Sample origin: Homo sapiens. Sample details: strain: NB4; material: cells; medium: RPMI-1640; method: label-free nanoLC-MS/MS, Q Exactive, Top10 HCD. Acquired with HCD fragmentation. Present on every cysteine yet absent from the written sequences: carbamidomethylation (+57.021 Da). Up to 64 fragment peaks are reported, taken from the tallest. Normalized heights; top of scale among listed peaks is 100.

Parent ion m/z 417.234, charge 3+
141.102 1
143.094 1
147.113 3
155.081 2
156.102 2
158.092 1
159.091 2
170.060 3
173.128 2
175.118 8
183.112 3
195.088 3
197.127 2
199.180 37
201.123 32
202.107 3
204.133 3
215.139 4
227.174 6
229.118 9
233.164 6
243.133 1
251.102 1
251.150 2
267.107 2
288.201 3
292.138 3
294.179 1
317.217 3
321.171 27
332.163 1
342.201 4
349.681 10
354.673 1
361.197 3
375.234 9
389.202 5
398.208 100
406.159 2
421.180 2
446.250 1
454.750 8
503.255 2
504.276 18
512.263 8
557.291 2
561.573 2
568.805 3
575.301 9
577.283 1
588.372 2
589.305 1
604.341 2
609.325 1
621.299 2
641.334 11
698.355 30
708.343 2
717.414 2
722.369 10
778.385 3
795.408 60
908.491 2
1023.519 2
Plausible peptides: {"LIDLPGHESLR": "99%"}
Formula: C55H92N16O17 | Share of listed intensity explained: 83% | Source protein: Signal recognition particle receptor subunit beta (SRPRB, Q9Y5M8) | Species: Homo sapiens
Labelled peaks:
mz,ion
155.081,internal-PG
158.092,y1-NH3
173.128,internal-SL-CO
175.118,y1
183.112,internal-SL-H2O
195.088,internal-GH
199.180,a2
201.123,internal-SL
227.174,b2
229.118,internal-ID
267.107,internal-HE
288.201,y2
292.138,internal-PGH
321.171,y5^2+
342.201,b3
349.681,y6^2+
375.234,y3
389.202,y7-H2O^2+
398.208,y7^2+
421.180,internal-PGHE
454.750,y8^2+
503.255,y9-H2O^2+
504.276,y4
512.263,y9^2+
568.805,y10^2+
621.299,internal-PGHESL
641.334,y5
698.355,y6
778.385,y7-NH3
795.408,y7
908.491,y8
1023.519,y9